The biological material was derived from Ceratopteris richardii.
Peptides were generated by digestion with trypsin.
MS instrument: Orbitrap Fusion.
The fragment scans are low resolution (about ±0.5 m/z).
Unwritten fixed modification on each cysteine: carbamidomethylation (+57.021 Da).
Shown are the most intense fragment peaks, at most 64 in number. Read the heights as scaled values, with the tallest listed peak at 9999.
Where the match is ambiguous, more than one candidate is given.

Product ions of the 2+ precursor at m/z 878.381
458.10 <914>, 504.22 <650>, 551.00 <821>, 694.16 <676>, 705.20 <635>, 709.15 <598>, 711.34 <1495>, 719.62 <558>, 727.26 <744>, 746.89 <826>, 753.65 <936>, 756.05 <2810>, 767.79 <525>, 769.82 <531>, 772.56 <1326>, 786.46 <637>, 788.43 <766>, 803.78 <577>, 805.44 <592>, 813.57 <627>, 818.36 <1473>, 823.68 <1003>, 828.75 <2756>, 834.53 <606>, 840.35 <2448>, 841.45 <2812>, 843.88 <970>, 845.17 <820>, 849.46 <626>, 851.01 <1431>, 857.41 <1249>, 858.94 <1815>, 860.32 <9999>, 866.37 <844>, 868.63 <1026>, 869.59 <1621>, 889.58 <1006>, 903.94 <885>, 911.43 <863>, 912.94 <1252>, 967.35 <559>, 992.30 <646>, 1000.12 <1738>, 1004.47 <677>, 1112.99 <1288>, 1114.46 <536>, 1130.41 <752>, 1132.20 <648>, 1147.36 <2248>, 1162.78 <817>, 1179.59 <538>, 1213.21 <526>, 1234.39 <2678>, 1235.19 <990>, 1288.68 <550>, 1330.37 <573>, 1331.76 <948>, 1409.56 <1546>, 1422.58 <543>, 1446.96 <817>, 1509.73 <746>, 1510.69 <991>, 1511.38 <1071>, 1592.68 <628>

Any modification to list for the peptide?
The answer is no.

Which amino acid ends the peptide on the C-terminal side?
Lysine [K].

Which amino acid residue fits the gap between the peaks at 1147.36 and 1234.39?
They sit 87.03 apart, and that matches serine (S) (residue mass 87.03).

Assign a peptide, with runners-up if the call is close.
1. VFFQSGSYESSDGMSK - near certain, 99%

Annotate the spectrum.
711.34 -> y7, 840.35 -> y8 +E, 1147.36 -> y11 +GSY, 1234.39 -> y12 +S, 1509.73 -> y14 +FQ, 828.75 -> y15²⁺ +F, 694.16 -> y7-NH3, 1130.41 -> y11-NH3, 504.22 -> b4-H2O, 1114.46 -> b10-H2O, 1592.68 -> b15-NH3, 869.59 -> prec-H2O²⁺, 1235.19 -> y12 M+1

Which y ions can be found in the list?
y7, y8, y11, y12, y14 and y15.

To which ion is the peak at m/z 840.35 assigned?
Identity of m/z 840.35: y8 - the last 8 residues (ESSDGMSK), charge 1+.

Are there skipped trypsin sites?
The peptide contains none.

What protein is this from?
Glucose-6-phosphate 1-dehydrogenase (KP509_04G083200, A0A8T2UYT3), residues 274 to 289.